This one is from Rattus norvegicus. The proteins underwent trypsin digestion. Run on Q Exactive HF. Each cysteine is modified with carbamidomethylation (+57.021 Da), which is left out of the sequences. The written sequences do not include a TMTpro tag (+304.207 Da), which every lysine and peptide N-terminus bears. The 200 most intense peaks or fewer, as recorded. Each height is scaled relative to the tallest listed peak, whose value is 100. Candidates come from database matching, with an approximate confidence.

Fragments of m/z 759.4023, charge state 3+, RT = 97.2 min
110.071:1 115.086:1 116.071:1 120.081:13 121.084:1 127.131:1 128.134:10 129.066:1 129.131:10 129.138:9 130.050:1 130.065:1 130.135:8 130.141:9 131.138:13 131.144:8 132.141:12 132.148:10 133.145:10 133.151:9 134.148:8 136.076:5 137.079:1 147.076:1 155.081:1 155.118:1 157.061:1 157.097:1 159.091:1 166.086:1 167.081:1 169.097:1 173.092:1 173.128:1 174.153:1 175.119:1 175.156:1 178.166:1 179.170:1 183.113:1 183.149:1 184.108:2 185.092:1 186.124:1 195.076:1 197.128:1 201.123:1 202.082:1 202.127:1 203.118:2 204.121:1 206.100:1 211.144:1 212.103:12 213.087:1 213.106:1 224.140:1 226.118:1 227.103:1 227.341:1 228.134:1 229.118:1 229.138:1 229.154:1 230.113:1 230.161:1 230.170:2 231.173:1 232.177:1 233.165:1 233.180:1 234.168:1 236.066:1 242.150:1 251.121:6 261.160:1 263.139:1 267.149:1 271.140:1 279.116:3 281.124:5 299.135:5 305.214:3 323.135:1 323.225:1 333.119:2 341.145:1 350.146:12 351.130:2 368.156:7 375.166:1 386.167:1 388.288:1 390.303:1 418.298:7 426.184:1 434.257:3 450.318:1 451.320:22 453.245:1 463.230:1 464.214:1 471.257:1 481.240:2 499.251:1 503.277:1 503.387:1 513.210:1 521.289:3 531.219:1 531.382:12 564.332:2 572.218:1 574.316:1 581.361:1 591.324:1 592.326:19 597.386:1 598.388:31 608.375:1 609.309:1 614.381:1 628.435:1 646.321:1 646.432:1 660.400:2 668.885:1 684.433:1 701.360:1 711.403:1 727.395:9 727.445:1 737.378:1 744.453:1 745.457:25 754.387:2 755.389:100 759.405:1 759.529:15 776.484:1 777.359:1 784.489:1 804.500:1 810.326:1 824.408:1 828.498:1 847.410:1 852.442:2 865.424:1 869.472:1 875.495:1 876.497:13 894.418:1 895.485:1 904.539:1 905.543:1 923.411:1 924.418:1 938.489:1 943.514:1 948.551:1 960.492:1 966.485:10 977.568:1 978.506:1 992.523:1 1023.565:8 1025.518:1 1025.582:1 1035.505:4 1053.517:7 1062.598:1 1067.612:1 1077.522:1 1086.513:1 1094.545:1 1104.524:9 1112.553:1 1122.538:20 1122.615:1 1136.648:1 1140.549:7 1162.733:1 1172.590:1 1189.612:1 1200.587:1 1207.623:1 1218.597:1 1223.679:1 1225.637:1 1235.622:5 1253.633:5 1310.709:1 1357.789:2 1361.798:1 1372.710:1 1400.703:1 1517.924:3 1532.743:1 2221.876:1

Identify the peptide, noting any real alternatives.
ESAYPNSSLFMFFK
Match confidence: confident, 99%
Alternative assignments: none

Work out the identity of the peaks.
755.389 [b4], 598.388 [y2], 745.457 [y3], 451.320 [y1], 1122.538 [b8-H2O], 592.326 [b3], 876.497 [y4], 120.081 [Imm-F], 131.138 [reporter ion], 212.103 [int(PN)], 132.141 [reporter ion], 133.145 [reporter ion], 129.131 [reporter ion], 128.134 [reporter ion], 966.485 [b6], 132.148 [reporter ion], 130.141 [reporter ion], 133.151 [reporter ion], 129.138 [reporter ion], 727.395 [a4], 131.144 [reporter ion], 1023.565 [y5], 134.148 [reporter ion], 130.135 [reporter ion], 1053.517 [b7], 1140.549 [b8], 251.121 [int(FM-CO)], 281.124 [int(PNS-H2O)], 136.076 [Imm-Y], 1235.622 [b9-H2O], 299.135 [int(PNS)], 1253.633 [b9], 1035.505 [b7-H2O], 279.116 [int(FM)], 305.214 [whole tag], 434.257 [b1], 521.289 [b2], 852.442 [b5], 564.332 [a3], 184.108 [int(PN-CO)], 386.167 [int(PNSS)], 1400.703 [b10], 261.160 [int(LF)], 574.316 [b3-H2O], 737.378 [b4-H2O], 1225.637 [a9], 213.106 [int(PN) M+1], 646.321 [int(PNSSLF)], 121.084 [Imm-F M+1], 1136.648 [y6], 233.165 [int(LF-CO)], 1025.518 [a7], 201.123 [int(SL)], 1112.553 [a8], 375.166 [int(YPN)], 1223.679 [y7], 173.128 [int(SL-CO)], 938.489 [a6], 727.445 [y3-H2O], 499.251 [int(PNSSL)], 581.361 [y2-NH3], 426.184 [int(FMF)], 1372.710 [a10], 503.277 [b2-H2O], 202.082 [int(NS)], 137.079 [Imm-Y M+1], 759.405 [precursor^3], 127.131 [reporter ion], 234.168 [int(LF-CO) M+1], 1310.709 [y8], 183.113 [int(SL-H2O)], 202.127 [int(SL) M+1]

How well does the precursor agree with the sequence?
Calculation gives m/z 759.4021, hence an error of +0.3 ppm.

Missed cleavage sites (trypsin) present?
Zero.

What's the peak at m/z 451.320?
mz=451.320; ion=y1; description=the last residue (K), charge 1+

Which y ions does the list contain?
y1, y2, y3, y4, y5, y6, y7 and y8.